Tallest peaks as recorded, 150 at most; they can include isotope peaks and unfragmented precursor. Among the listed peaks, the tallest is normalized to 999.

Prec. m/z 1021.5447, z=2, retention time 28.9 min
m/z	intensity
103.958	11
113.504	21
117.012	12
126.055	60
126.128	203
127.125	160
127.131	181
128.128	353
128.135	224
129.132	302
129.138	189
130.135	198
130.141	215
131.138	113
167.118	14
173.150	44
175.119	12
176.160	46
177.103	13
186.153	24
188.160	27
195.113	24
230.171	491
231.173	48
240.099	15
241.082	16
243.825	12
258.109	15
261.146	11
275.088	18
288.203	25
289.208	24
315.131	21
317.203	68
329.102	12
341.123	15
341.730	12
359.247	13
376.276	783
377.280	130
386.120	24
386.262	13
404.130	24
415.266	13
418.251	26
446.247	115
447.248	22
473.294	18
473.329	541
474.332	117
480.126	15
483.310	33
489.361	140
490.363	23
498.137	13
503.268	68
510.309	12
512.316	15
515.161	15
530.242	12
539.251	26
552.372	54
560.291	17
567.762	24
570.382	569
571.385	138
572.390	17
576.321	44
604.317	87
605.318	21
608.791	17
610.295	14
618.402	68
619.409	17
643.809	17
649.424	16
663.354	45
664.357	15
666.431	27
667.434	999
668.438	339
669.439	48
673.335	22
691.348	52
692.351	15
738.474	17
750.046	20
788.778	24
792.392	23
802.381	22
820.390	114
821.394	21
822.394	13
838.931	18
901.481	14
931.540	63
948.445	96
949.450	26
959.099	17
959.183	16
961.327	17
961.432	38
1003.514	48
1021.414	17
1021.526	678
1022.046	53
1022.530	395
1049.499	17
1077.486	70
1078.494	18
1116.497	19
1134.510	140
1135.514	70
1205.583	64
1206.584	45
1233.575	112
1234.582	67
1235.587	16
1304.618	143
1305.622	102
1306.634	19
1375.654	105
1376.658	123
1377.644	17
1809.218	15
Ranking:
* [TMT6plex]-SEGTSEQEGVAAPPPK[TMT6plex] (0.99)
Formula: C82[13C]8H146N20[15N]2O31; Calculated mass: 2041.0733 Da; Matched intensity: 78%; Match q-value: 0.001; Taxon: Mus musculus; Observed mass: 2041.075 Da; Residues the ladder does not order: none
Peak identities: tag reporter at 126.128 | tag reporter at 127.125 | tag reporter at 127.131 | tag reporter at 128.128 | tag reporter at 128.135 | tag reporter at 129.132 | tag reporter at 129.138 | tag reporter at 130.135 | tag reporter at 130.141 | tag reporter at 131.138 | int(PP-CO) at 167.118 | int(PP) at 195.113 | intact tag at 230.171 | intact tag isotope at 231.173 | int(EQ-H2O) at 240.099 | int(EQ) at 258.109 | int(QEG) at 315.131 | b1 at 317.203 | y1-NH3 at 359.247 | y1 at 376.276 | y1 isotope at 377.280 | a2 at 418.251 | b2 at 446.247 | b2 isotope at 447.248 | y2 at 473.329 | y2 isotope at 474.332 | y8++ at 483.310 | b3 at 503.268 | y3-H2O at 552.372 | y3 at 570.382 | y3 isotope at 571.385 | y3 2nd isotope at 572.390 | a4 at 576.321 | b4 at 604.317 | b4 isotope at 605.318 | y4-H2O at 649.424 | a5 at 663.354 | a5 isotope at 664.357 | y4 at 667.434 | y4 isotope at 668.438 | y4 2nd isotope at 669.439 | b5-H2O at 673.335 | b5 at 691.348 | b5 isotope at 692.351 | y5 at 738.474 | a6 at 792.392 | b6-H2O at 802.381 | b6 at 820.390 | b6 isotope at 821.394 | b6 2nd isotope at 822.394 | b7 at 948.445 | b7 isotope at 949.450 | a8 at 1049.499 | b8 at 1077.486 | b8 isotope at 1078.494 | b9-H2O at 1116.497 | b9 at 1134.510 | b9 isotope at 1135.514 | a10 at 1205.583 | a10 isotope at 1206.584 | b10 at 1233.575 | b10 isotope at 1234.582 | b10 2nd isotope at 1235.587 | b11 at 1304.618 | b11 isotope at 1305.622 | b11 2nd isotope at 1306.634 | b12 at 1375.654 | b12 isotope at 1376.658

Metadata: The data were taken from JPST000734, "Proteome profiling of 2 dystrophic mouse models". The sample comes from Mus musculus. Conditions of this sample: strain: C57BL/6 background; material: tibialis anterior muscle; health: mixed: healthy and Duchenne muscular dystrophy models; multiplexed genotypes: wild type, mdx, mdx52 (3 mice each); fraction: IEF fraction 32. Digestion: trypsin. These are HCD spectra acquired on Q Exactive.